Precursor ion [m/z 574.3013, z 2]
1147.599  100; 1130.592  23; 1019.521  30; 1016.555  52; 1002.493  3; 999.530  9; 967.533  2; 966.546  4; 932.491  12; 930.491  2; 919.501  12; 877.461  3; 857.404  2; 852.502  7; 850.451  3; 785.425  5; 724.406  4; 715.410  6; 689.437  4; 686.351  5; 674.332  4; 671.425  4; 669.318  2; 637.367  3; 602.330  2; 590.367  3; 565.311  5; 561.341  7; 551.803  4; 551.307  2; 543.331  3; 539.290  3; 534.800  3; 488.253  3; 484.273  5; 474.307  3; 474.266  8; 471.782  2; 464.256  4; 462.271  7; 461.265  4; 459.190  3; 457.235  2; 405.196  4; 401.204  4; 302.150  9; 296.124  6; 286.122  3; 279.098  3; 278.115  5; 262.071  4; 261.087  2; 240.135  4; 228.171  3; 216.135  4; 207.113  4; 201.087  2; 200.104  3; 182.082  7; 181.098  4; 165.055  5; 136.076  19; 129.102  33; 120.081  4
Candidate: MPGFIQKQQA [firm]
Molecular formula: C51H82N14O14S
Theoretical neutral mass: 1146.5856 Da
Mass error: +2.2 ppm
Share of listed intensity explained: 43%
Backbone bonds with an ion: 7 of 9
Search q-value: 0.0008
From protein: CST complex subunit CTC1 (CTC1, Q2NKJ3)
Location: 677-686
Organism: Homo sapiens
Neutral mass: 1146.588 Da
Ion assignments: F immonium 120.081, y_2-H2O 200.104, y_2-NH3 201.087, b_3 286.122, int PGF 302.150, y_4-NH3 457.235, y_4 474.266, y_5 602.330, b_6 674.332, y_6 715.410, y_8 919.501, b_8 930.491, y_9-NH3 999.530, y_9 1016.555, precursor 1147.599
Probably mixed in: KSFVKVYNY (2+), giving y_1 182.082, b_2 216.135, y_2 296.124, y_3 459.190, b_4 462.271, b_5 590.367, y_5 686.351, b_6 689.437, y_6 785.425, b_7 852.502, y_7 932.491, b_8 966.546, y_8 1019.521

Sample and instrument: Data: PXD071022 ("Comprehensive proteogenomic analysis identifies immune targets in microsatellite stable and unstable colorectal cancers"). Sample origin: Homo sapiens. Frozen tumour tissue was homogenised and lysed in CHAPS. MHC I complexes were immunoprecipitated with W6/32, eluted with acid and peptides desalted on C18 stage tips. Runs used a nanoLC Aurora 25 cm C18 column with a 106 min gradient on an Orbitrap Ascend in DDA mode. Conditions of this sample: material: primary tumor tissue (colon); clinical group: colorectal adenocarcinoma; extract: HLA class I peptides (W6/32 immunoprecipitation). The peptides were measured without protease digestion. The measurements were made on Orbitrap Ascend.